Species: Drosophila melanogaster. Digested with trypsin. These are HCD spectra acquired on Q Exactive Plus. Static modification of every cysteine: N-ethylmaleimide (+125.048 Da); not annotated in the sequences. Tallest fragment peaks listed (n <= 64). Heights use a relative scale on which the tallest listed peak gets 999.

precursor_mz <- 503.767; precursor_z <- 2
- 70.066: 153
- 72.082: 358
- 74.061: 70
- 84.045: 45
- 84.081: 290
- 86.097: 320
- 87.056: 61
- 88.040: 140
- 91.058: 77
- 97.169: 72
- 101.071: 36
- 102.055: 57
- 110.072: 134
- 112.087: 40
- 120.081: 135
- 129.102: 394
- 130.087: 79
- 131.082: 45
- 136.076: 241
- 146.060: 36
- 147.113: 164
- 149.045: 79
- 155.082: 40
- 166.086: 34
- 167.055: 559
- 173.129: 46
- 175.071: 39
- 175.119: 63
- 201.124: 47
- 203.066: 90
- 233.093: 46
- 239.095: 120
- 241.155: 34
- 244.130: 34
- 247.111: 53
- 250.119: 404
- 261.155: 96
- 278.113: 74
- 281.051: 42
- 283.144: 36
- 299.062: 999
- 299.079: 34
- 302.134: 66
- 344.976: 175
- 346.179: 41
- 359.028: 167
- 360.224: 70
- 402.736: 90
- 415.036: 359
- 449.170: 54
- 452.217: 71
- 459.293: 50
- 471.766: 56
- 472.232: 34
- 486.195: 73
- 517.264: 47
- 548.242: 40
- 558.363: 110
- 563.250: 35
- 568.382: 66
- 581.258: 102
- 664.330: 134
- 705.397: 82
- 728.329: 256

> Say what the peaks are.
147.113 -> y1+ +K; 261.155 -> y2+ +N; 360.224 -> y3+ +V; 459.293 -> y4+ +V; 558.363 -> y5+ +V; 705.397 -> y6+ +M(ox); 402.736 -> y7++ +V; 203.066 -> b2+ +SD; 302.134 -> b3+ +V; 449.170 -> b4+ +M(ox); 548.242 -> b5+ +V; 129.102 -> y1-H2O+; 130.087 -> y1-NH3+; 244.130 -> y2-NH3+; 175.071 -> a2+; 471.766 -> parent-CH4SO++; 72.082 -> immonium V; 84.081 -> immonium K-NH3; 87.056 -> immonium N; 88.040 -> immonium D

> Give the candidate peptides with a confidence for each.
1. SDVM(ox)VVVNK (prob. 99%)

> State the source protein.
Apoptosome protein Dark (Dark, Q7KLI1), residues 396 to 404; it is shared, with other genes numbering 1.

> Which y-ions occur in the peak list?
y1, y2, y3, y4, y5, y6 and y7.

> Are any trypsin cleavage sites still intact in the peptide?
The peptide contains none.